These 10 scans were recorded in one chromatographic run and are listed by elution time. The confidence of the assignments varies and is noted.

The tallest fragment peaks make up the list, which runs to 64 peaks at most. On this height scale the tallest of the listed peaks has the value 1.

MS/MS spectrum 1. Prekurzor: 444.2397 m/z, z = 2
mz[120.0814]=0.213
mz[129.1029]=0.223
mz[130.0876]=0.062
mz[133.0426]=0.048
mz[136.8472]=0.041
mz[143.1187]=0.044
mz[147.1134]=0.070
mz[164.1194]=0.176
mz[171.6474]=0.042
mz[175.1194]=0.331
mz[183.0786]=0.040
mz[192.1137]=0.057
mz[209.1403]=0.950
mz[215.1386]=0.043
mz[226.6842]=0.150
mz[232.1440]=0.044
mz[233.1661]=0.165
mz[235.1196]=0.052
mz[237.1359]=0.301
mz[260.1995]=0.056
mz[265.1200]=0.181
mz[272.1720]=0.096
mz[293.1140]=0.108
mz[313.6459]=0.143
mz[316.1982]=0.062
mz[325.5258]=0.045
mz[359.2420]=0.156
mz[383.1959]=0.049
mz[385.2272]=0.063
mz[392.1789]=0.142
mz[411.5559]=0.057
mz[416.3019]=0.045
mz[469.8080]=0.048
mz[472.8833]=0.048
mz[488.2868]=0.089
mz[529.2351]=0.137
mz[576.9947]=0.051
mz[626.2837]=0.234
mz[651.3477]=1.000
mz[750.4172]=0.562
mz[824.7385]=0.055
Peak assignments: 175.1194 [y_1] | 359.2420 [y_3] | 488.2868 [y_4] | 651.3477 [y_5] | 750.4172 [y_6] | 237.1359 [b_2] | 529.2351 [b_4] | 265.1200 [b_4++] | 209.1403 [a_2] | 293.1140 [internal YE]
Peptide candidates:
  HVYEIAR 99%
Modifications: none
Chemical formula: C40H62N12O11
Calculated monoisotopic mass: 886.4661 Da
Explained intensity: 59%
Bond coverage: 5 of 6
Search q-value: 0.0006
Observed mass: 886.465 Da

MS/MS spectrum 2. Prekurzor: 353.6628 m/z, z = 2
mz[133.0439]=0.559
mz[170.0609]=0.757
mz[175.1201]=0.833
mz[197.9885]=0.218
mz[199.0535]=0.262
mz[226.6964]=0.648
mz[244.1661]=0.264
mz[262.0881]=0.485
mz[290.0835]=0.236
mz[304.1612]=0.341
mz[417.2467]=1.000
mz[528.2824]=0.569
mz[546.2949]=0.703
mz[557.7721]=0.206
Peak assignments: 417.2467 [y_5] | 546.2949 [y_6] | 290.0835 [b_2] | 528.2824 [y_6-H2O] | 133.0439 [a_1] | 262.0881 [a_2]
Peptide candidates:
  C[Carbamidomethyl]EGVGGK 85%
  other 15%
Modifications: carbamidomethylation on C1
Chemical formula: C27H47N9O11S
Calculated monoisotopic mass: 705.3116 Da
Explained intensity: 50%
Bond coverage: 2 of 6
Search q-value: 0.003
Observed mass: 705.311 Da

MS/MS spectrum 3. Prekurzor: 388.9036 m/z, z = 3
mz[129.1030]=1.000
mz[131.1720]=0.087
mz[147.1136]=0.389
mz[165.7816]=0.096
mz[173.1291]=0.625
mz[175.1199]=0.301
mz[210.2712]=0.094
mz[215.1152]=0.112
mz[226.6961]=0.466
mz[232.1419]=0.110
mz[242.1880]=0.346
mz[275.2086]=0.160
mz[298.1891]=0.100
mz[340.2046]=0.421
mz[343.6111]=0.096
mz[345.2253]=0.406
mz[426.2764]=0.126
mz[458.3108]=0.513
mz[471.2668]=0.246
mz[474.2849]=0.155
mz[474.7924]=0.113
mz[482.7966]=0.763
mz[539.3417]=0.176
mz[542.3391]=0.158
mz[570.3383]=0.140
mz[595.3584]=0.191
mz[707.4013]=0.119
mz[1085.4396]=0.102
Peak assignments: 175.1199 [y_1] | 232.1419 [y_2] | 345.2253 [y_3] | 458.3108 [y_4] | 298.1891 [y_5++] | 482.7966 [y_8++] | 539.3417 [y_9++] | 471.2668 [b_4] | 570.3383 [b_5] | 707.4013 [b_6] | 215.1152 [y_2-NH3] | 474.2849 [y_8-NH3++] | 173.1291 [a_2]
Peptide candidates:
  SLNRVHLLGR 99%
Modifications: none
Chemical formula: C50H89N19O13
Calculated monoisotopic mass: 1163.6887 Da
Explained intensity: 49%
Bond coverage: 8 of 9
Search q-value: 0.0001
Observed mass: 1163.689 Da

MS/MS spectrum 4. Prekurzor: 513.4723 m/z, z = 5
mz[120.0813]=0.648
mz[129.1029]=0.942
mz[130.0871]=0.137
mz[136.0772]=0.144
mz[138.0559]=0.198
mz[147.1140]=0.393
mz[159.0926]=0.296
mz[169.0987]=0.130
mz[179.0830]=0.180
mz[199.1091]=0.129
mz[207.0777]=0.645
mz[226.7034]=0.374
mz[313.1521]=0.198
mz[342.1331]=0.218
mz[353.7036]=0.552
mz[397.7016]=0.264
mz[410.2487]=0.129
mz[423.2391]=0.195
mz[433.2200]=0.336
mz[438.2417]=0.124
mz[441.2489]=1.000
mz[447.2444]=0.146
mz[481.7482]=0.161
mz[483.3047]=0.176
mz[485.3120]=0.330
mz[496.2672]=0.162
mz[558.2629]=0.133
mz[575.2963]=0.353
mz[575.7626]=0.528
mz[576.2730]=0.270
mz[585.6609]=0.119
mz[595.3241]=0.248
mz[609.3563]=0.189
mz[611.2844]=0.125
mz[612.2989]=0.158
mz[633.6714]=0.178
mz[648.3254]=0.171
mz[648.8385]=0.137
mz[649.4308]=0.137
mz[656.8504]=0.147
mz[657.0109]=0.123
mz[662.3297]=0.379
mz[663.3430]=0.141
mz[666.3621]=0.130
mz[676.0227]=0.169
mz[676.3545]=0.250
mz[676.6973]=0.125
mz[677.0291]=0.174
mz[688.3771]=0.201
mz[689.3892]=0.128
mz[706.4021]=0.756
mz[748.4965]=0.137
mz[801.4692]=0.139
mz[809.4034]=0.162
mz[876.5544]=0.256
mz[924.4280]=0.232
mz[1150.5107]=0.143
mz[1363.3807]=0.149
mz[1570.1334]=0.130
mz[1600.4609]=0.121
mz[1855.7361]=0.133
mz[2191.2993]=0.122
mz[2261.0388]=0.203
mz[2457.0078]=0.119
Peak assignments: 147.1140 [y_1] | 575.2963 [y_4] | 662.3297 [y_5] | 809.4034 [y_6] | 924.4280 [y_7] | 575.7626 [y_9++] | 611.2844 [y_10++] | 676.0227 [y_18+++] | 441.2489 [b_5] | 595.3241 [b_7] | 666.3621 [b_8] | 585.6609 [b_18+++] | 129.1029 [y_1-H2O] | 130.0871 [y_1-NH3] | 423.2391 [b_5-H2O] | 313.1521 [internal PASG] | 342.1331 [internal PED] | 120.0813 [imm(F)] | 159.0926 [imm(W)] | 676.3545 [y_18+++ iso1]
Peptide candidates:
  KPASGPGAVVRPPKAPEDFSQNWK 90%
Modifications: none
Chemical formula: C116H179N33O33
Calculated monoisotopic mass: 2562.3343 Da
Explained intensity: 43%
Bond coverage: 11 of 23
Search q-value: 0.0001
Observed mass: 2562.325 Da

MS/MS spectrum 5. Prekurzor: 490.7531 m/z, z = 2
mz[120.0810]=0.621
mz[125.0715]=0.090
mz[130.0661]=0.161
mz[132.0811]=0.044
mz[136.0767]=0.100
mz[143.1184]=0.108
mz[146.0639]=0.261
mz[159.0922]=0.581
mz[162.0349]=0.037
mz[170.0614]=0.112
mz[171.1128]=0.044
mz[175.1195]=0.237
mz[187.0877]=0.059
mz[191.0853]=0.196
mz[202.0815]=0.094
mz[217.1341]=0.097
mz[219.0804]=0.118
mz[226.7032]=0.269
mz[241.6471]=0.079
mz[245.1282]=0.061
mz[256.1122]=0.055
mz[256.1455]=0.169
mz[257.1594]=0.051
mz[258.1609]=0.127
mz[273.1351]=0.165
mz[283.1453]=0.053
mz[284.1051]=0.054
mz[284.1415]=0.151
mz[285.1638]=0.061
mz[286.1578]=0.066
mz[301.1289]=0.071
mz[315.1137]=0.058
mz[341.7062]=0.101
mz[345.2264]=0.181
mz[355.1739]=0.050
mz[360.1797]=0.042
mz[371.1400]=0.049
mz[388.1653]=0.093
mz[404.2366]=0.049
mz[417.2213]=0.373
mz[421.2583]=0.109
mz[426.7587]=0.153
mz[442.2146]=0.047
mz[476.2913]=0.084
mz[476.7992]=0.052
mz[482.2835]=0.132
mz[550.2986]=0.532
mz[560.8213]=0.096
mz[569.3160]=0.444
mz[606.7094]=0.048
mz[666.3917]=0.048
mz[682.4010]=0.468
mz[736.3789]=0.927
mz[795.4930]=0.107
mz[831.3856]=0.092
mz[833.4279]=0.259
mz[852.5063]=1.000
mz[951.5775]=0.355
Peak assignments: 175.1195 [y_1] | 421.2583 [y_3] | 550.2986 [y_4] | 736.3789 [y_5] | 833.4279 [y_6] | 417.2213 [y_6++] | 245.1282 [b_2] | 257.1594 [y_2-NH3] | 404.2366 [y_3-NH3] | 360.1797 [y_5-NH3++] | 217.1341 [a_2] | 120.0810 [imm(F)] | 159.0922 [imm(W)]
Peptide candidates:
  FPWEFVR 98%
Modifications: none
Chemical formula: C50H65N11O10
Calculated monoisotopic mass: 979.4916 Da
Explained intensity: 38%
Bond coverage: 5 of 6
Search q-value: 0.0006
Observed mass: 979.492 Da
Further peaks fit a co-eluting peptide: MSNWVGILSHGLR (3+), giving 219.0804 [b_2] | 345.2264 [y_3] | 482.2835 [y_4] | 569.3160 [y_5] | 682.4010 [y_6] | 852.5063 [y_8] | 951.5775 [y_9]

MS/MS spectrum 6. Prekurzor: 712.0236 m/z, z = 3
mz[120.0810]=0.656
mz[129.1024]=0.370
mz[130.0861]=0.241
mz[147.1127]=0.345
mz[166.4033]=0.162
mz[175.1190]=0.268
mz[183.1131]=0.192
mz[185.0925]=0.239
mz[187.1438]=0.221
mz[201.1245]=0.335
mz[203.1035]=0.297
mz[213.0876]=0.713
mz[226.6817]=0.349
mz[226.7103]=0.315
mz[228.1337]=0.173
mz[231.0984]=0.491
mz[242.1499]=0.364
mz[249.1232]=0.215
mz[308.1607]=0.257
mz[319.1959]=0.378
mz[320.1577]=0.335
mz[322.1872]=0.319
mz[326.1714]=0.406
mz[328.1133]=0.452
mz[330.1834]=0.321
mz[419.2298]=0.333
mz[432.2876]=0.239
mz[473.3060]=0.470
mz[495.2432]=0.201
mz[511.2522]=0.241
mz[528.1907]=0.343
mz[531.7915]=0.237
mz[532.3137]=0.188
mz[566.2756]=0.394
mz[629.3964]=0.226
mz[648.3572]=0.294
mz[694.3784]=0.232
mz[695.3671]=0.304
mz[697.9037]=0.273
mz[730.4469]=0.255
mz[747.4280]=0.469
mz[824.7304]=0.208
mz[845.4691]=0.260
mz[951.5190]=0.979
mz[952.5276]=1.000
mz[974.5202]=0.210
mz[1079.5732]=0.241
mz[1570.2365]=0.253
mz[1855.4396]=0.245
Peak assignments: 147.1127 [y_1] | 473.3060 [y_4] | 629.3964 [y_6] | 730.4469 [y_7] | 845.4691 [y_8] | 974.5202 [y_9] | 201.1245 [b_2] | 419.2298 [b_4] | 532.3137 [b_5] | 129.1024 [y_1-H2O] | 130.0861 [y_1-NH3] | 183.1131 [b_2-H2O] | 330.1834 [b_3-H2O] | 326.1714 [internal LPD] | 328.1133 [internal PDD] | 528.1907 [internal PDDAE] | 120.0810 [imm(F)]
Peptide candidates:
  VTFALPDDAETEDTGVLNVK 90%
Modifications: none
Chemical formula: C93H148N22O35
Calculated monoisotopic mass: 2133.0477 Da
Explained intensity: 34%
Bond coverage: 9 of 19
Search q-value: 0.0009
Observed mass: 2133.049 Da

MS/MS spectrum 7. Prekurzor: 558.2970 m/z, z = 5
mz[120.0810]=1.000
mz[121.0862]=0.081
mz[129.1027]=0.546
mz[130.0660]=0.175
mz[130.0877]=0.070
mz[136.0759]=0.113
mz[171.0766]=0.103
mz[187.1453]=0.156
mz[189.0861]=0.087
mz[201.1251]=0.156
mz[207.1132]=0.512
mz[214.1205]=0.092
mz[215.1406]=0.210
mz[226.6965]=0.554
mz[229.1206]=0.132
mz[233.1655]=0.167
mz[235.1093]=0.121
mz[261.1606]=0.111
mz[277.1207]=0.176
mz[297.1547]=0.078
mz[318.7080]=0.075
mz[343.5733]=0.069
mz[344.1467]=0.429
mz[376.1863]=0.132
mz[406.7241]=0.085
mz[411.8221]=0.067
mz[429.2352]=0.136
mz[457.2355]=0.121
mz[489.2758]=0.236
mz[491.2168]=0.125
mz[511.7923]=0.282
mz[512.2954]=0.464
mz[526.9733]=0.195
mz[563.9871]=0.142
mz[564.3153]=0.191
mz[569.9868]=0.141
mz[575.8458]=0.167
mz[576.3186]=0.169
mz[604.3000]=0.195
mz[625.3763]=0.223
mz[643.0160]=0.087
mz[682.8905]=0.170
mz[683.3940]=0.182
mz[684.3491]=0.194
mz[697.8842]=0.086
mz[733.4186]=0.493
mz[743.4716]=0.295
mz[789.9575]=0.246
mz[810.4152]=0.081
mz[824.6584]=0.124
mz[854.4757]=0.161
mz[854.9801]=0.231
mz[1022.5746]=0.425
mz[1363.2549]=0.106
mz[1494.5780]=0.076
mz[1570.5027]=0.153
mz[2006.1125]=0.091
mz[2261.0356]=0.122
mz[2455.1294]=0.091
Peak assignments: 512.2954 [y_4] | 684.3491 [y_6] | 406.7241 [y_7++] | 1022.5746 [y_9] | 511.7923 [y_9++] | 575.8458 [y_10++] | 625.3763 [y_11++] | 682.8905 [y_12++] | 733.4186 [y_13++] | 489.2758 [y_13+++] | 789.9575 [y_14++] | 526.9733 [y_14+++] | 854.4757 [y_15++] | 569.9868 [y_15+++] | 229.1206 [b_2] | 344.1467 [b_3] | 457.2355 [b_4] | 604.3000 [b_5] | 201.1251 [a_2] | 429.2352 [a_4] | 187.1453 [internal IT-CO] | 207.1132 [internal SF-CO] | 215.1406 [internal IT] | 233.1655 [internal LF-CO] | 235.1093 [internal SF] | 261.1606 [internal LF] | 277.1207 [internal FE] | 376.1863 [internal DLF] | 491.2168 [internal DDLF] | 120.0810 [imm(F)] | 121.0862 [imm(F) iso1] | 683.3940 [y_12++ iso1] | 854.9801 [y_15++ iso1]
Peptide candidates:
  LDDLFLESFEITDVKPLKGDHLSR 99%
Modifications: none
Chemical formula: C126H199N31O40
Calculated monoisotopic mass: 2786.4491 Da
Explained intensity: 67%
Bond coverage: 14 of 23
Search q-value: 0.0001
Observed mass: 2786.449 Da

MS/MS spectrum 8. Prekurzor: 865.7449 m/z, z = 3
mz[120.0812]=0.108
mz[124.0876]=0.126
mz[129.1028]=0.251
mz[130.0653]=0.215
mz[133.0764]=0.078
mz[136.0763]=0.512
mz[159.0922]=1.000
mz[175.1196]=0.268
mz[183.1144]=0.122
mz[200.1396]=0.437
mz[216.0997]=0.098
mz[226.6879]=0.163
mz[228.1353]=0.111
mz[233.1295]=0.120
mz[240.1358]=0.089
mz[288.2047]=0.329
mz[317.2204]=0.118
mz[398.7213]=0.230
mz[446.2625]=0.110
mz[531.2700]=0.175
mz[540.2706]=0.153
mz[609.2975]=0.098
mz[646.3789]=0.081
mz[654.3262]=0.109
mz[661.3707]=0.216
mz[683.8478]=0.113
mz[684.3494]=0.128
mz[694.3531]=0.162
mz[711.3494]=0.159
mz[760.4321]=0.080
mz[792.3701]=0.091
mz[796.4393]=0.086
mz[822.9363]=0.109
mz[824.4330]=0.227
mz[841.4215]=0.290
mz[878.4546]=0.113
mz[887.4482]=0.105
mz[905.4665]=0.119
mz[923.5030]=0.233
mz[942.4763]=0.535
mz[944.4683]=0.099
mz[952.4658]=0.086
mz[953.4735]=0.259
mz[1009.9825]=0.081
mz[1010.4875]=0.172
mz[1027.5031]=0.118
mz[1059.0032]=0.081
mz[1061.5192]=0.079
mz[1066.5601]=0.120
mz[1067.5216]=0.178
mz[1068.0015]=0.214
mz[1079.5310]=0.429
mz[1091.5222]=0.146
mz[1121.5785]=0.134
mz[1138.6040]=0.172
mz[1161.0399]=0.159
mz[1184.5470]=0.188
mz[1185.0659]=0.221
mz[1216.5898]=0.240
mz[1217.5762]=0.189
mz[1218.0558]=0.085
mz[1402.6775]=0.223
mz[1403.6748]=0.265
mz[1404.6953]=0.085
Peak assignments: 317.2204 [y_3] | 446.2625 [y_4] | 646.3789 [y_6] | 953.4735 [y_8] | 1066.5601 [y_9] | 1091.5222 [y_18++] | 1184.5470 [y_19++] | 228.1353 [b_2] | 129.1028 [y_1-H2O] | 200.1396 [a_2] | 120.0812 [imm(F)] | 159.0922 [imm(W)]
Peptide candidates:
  NLWEANDRNETWLC[Carbamidomethyl]FTVEGIK 90%
Modifications: carbamidomethylation on C14
Chemical formula: C115H171N31O36S
Calculated monoisotopic mass: 2594.2224 Da
Explained intensity: 25%
Bond coverage: 7 of 20
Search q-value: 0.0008
Observed mass: 2594.213 Da

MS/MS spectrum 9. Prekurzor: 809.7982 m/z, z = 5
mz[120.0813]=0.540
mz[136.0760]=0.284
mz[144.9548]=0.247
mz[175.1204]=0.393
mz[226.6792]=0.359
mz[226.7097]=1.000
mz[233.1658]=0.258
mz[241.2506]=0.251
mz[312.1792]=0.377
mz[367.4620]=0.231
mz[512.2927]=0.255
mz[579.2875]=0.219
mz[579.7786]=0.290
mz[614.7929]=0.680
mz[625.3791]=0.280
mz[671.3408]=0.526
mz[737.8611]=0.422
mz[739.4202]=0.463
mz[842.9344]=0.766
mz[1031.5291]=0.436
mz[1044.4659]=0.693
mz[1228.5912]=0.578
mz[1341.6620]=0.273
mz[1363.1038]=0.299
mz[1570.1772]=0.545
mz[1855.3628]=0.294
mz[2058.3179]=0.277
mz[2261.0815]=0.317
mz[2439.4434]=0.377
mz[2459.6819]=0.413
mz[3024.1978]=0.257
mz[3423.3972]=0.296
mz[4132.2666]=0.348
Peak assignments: 175.1204 [y_1] | 312.1792 [y_2] | 512.2927 [y_4] | 625.3791 [y_5] | 739.4202 [y_6] | 737.8611 [y_13++] | 842.9344 [y_15++] | 1044.4659 [b_9] | 579.2875 [b_10++] | 1228.5912 [b_11] | 614.7929 [b_11++] | 1341.6620 [b_12] | 671.3408 [b_12++] | 120.0813 [imm(F)] | 136.0760 [imm(Y)]
Peptide candidates:
  [Gln->pyro-Glu]-QVFAENKDEIALVLFGTDGTDNPLSGGDQYQNITVHR 90%
Modifications: cyclisation to pyroglutamate on the N-terminus
Chemical formula: C177H270N48O61
Calculated monoisotopic mass: 4043.9501 Da
Explained intensity: 51%
Bond coverage: 11 of 36
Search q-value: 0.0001
Observed mass: 4043.955 Da

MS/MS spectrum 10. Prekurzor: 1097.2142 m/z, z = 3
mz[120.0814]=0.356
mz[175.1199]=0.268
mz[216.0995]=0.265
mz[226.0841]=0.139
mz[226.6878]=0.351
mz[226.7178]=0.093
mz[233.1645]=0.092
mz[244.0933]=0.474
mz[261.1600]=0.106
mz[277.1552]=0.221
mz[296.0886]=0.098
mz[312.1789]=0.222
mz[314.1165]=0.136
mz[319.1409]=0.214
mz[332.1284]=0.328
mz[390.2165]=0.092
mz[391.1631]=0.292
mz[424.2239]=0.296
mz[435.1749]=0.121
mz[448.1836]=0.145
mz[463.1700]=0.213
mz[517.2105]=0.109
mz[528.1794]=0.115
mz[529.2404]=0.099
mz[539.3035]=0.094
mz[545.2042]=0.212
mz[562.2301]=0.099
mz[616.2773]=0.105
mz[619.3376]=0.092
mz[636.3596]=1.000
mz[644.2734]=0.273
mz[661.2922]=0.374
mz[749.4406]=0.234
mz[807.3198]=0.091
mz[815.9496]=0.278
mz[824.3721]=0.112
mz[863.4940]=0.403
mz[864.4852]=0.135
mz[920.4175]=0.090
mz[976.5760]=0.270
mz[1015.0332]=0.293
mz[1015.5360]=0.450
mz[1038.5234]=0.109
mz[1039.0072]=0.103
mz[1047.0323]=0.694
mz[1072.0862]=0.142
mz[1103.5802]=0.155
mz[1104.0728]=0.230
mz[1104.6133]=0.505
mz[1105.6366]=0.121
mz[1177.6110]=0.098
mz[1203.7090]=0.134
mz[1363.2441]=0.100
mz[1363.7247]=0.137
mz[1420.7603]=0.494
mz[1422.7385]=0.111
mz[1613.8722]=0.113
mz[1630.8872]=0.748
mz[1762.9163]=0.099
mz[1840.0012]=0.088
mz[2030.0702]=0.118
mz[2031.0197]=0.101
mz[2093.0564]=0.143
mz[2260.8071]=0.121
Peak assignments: 175.1199 [y_1] | 312.1789 [y_2] | 539.3035 [y_4] | 636.3596 [y_5] | 749.4406 [y_6] | 863.4940 [y_7] | 976.5760 [y_8] | 1104.6133 [y_9] | 1203.7090 [y_10] | 1363.7247 [y_11] | 1420.7603 [y_12] | 1630.8872 [y_14] | 815.9496 [y_14++] | 2093.0564 [y_18] | 1047.0323 [y_18++] | 1103.5802 [y_19++] | 244.0933 [b_2] | 391.1631 [b_3] | 448.1836 [b_4] | 562.2301 [b_5] | 661.2922 [b_6] | 824.3721 [b_7] | 619.3376 [y_5-NH3] | 1613.8722 [y_14-NH3] | 1015.0332 [y_18-CH4SO++] | 1038.5234 [y_18-NH3++] | 226.0841 [b_2-H2O] | 545.2042 [b_5-NH3] | 644.2734 [b_6-NH3] | 807.3198 [b_7-NH3] | 920.4175 [b_8-NH3] | 216.0995 [a_2] | 233.1645 [internal LF-CO] | 261.1600 [internal LF] | 277.1552 [internal YL] | 314.1165 [internal PSM[Oxidation]-H2O] | 319.1409 [internal FGN] | 332.1284 [internal PSM[Oxidation]] | 424.2239 [internal YLF] | 463.1700 [internal PSM[Oxidation]M] | 120.0814 [imm(F)] | 1015.5360 [y_18-CH4SO++ iso1] | 1104.0728 [y_19++ iso1]
Peptide candidates:
  NEFGNVYLFLPSM[Oxidation]MPIGC[Carbamidomethyl]VQLNLPNLHR 50%
  NEFGNVYLFLPSMM[Oxidation]PIGC[Carbamidomethyl]VQLNLPNLHR 45%
Observed mass: 3288.621 Da

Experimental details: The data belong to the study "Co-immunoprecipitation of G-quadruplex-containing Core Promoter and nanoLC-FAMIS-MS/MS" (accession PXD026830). Organism: Homo sapiens. The sample: strain: HEK293T; material: nuclear extract; extract: pull-down with biotinylated G4-containing core promoter DNA; treatment: vehicle (DMSO). Enzymatic digestion was performed using trypsin. Data were collected with HCD fragmentation on Orbitrap Exploris 480.